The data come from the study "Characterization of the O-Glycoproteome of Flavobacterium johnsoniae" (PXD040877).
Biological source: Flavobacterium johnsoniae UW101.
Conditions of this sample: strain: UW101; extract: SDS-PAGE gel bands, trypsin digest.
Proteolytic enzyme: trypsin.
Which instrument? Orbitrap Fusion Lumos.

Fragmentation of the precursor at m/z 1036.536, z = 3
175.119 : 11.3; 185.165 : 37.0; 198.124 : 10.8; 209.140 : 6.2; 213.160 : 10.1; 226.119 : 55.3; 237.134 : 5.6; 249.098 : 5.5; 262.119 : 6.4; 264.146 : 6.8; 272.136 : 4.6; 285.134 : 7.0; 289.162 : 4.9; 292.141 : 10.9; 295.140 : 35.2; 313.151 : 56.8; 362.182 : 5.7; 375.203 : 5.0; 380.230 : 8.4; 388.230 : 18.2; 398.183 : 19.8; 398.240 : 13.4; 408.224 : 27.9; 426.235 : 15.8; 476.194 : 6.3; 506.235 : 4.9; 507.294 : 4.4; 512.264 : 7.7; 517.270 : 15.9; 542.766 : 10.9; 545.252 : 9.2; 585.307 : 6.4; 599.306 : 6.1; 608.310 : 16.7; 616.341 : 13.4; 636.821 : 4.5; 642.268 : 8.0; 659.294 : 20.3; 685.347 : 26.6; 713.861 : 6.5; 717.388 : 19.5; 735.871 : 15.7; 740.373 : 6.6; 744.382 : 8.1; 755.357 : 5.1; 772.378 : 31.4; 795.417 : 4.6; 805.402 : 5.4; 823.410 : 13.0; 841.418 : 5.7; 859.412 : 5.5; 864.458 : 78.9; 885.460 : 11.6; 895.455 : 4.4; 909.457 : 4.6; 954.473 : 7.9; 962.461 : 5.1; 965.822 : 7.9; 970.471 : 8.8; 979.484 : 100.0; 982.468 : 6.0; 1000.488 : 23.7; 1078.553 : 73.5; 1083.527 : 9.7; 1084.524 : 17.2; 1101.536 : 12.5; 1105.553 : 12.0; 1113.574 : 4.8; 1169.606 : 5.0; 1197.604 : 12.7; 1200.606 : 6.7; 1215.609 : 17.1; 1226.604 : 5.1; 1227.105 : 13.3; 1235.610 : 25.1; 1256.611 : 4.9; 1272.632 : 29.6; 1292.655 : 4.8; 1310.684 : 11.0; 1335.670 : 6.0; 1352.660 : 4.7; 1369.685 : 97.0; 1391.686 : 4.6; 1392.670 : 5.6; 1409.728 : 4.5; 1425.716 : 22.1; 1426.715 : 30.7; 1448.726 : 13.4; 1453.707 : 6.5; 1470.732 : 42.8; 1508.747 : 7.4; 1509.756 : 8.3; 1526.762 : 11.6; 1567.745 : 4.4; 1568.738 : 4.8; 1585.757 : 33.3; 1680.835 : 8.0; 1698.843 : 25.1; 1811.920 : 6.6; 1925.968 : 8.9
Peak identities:
  175.119 y1
  185.165 a2
  198.124 internal-PQ-CO
  209.140 internal-HV-CO
  213.160 b2
  226.119 internal-PQ
  237.134 internal-HV
  262.119 internal-FN
  272.136 y2-NH3
  285.134 internal-HF
  289.162 y2
  292.141 internal-PGH
  295.140 internal-PQS-H2O
  313.151 internal-PQS
  375.203 internal-FNI
  388.230 y3
  398.183 internal-PYH
  426.235 internal-IPQS
  506.235 internal-PGHVD
  507.294 b5-H2O
  512.264 internal-HFNI
  517.270 y4
  545.252 internal-PYHF
  608.310 y10++
  616.341 y5
  636.821 y11++
  659.294 internal-PYHFN
  685.347 y12++
  717.388 y6
  735.871 y13++
  772.378 internal-PYHFNI
  841.418 y15-NH3++
  864.458 y7
  962.461 y8-NH3
  965.822 y25+++
  979.484 y8
  1078.553 y9
  1105.553 y19++
  1113.574 b20-H2O++
  1197.604 y10-H2O
  1215.609 y10
  1226.604 y21-H2O++
  1227.105 y21-NH3++
  1235.610 y21++
  1272.632 y11
  1335.670 y23++
  1352.660 y12-NH3
  1369.685 y12
  1453.707 y13-NH3
  1470.732 y13
  1567.745 y14-H2O
  1568.738 y14-NH3
  1585.757 y14
  1680.835 y15-H2O
  1698.843 y15
  1811.920 y16
  1925.968 y17
ID: VIPQSLPYHFNIIDTPGHVDFTVEVNR (0.99)
Chemical formula: C143H215N37O41 | Monoisotopic mass: 3106.5876 Da | Bond coverage: 21 of 26 | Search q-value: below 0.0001